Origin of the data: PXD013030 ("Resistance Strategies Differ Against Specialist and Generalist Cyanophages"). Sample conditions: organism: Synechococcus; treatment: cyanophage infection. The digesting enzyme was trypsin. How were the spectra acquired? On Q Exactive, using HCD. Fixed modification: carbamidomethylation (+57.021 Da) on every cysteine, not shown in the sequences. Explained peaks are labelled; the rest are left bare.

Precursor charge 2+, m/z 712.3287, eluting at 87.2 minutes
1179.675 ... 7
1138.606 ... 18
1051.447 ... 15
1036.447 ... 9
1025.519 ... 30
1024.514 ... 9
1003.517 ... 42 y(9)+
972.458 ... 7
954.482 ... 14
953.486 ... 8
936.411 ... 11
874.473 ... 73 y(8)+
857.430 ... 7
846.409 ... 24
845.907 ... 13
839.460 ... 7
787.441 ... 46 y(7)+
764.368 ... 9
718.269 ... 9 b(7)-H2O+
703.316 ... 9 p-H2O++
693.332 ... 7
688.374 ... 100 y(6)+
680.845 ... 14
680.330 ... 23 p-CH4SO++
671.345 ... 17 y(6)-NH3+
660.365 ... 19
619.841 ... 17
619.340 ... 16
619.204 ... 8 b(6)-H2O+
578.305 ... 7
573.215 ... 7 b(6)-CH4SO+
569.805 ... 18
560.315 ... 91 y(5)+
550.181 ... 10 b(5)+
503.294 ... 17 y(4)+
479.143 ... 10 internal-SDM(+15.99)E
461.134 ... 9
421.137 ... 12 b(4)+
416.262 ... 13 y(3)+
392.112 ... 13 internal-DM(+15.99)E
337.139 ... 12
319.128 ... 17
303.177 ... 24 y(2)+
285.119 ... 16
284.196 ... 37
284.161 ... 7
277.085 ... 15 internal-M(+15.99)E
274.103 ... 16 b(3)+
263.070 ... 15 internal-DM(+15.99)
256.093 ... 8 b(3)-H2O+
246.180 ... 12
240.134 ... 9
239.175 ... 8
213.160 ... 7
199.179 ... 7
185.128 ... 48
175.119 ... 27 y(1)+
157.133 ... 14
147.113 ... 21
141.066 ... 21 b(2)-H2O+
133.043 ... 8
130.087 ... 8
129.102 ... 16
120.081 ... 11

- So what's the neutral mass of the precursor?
  The expression (m/z − 1.00728) × 2 evaluates to 1422.643 Da.

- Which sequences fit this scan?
  ASDM(+15.99)ESVQGSIQR
Confidence: very high, 99%
Competing matches: nothing close

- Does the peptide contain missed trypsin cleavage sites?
  No, none.

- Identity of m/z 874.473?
  At m/z 874.473: y(8)+, corresponding to the last 8 residues (SVQGSIQR), charge 1+.

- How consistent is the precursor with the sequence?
  Theory gives m/z 712.3277; the error is then +1.4 ppm.